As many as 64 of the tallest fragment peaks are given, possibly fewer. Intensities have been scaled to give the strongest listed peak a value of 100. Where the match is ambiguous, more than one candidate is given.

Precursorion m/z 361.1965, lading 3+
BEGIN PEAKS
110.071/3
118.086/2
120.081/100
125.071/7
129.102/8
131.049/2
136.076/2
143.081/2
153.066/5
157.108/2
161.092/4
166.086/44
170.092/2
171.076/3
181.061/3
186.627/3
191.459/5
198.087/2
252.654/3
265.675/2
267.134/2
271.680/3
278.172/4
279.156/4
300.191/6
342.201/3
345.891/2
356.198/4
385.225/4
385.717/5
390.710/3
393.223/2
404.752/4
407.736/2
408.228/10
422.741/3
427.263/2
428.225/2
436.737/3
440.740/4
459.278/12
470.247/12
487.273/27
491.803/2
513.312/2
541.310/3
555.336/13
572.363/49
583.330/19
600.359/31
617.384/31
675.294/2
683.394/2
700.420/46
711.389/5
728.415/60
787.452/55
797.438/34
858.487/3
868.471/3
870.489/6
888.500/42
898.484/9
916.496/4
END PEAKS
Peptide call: RRSSIQSTF, 99%
Mods: none
Mass error: +0.1 ppm
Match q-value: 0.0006
Source protein: Nicastrin (NCSTN, Q92542)
Protein positions: 232-240
Neutral mass: 1080.568 Da
Order not shown by the fragments: none
Peaks accounted for: 166.086 is y1; 267.134 is y2; 157.108 is b2²⁺; 487.273 is b4; 600.359 is b5; 728.415 is b6; 408.228 is b7²⁺; 916.496 is b8; 470.247 is b4-NH3; 583.330 is b5-NH3; 711.389 is b6-NH3; 356.198 is b6-NH3²⁺; 797.438 is b7-H2O; 898.484 is b8-H2O; 459.278 is a4; 572.363 is a5; 700.420 is a6; 888.500 is a8; 120.081 is Imm-F

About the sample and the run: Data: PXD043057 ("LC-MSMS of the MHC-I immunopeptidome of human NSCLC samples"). Taxonomy: Homo sapiens. The sample: material: lung tumor tissue; clinical group: non-small cell lung carcinoma; extract: MHC class I immunoprecipitation (W6/32), eluted peptides. There was no protease digestion in this experiment. The experiment used orbitrap as its mass spectrometer.